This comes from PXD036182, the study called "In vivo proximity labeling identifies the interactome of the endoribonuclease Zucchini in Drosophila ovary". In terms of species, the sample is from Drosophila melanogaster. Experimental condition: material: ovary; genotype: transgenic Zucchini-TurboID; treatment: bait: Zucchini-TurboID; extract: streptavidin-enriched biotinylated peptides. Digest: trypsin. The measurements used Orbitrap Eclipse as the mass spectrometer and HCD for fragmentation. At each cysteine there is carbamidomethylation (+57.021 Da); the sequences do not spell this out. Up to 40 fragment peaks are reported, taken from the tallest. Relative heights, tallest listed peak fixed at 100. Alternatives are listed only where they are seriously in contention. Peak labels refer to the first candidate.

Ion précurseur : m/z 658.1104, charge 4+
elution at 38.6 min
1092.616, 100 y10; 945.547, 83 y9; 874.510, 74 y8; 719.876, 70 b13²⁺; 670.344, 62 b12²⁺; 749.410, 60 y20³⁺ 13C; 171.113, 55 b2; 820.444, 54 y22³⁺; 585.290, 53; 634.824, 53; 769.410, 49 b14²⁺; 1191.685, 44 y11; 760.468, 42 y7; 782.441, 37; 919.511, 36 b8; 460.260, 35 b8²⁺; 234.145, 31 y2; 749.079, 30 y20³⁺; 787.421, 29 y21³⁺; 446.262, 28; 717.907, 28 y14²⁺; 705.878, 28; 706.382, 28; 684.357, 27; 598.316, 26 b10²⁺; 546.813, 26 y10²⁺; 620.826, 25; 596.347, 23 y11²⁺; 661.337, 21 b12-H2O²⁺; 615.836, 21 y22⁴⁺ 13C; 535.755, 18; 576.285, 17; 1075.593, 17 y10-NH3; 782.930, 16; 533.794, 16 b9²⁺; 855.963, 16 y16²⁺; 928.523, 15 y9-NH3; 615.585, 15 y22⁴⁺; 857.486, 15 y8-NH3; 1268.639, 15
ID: AVVDQRLHFESGVVFANGIRSISK (99%)
Elemental formula: C117H189N35O34
Backbone bonds with an ion: 13 of 23
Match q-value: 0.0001
From protein: RE21095p (GstE6, Q7JZM3)
Location: 103-126
Organism: Drosophila melanogaster
Residues whose order the peaks leave open: A1-V2, Q5-H8, S11-G12, G18-I22, S23-K24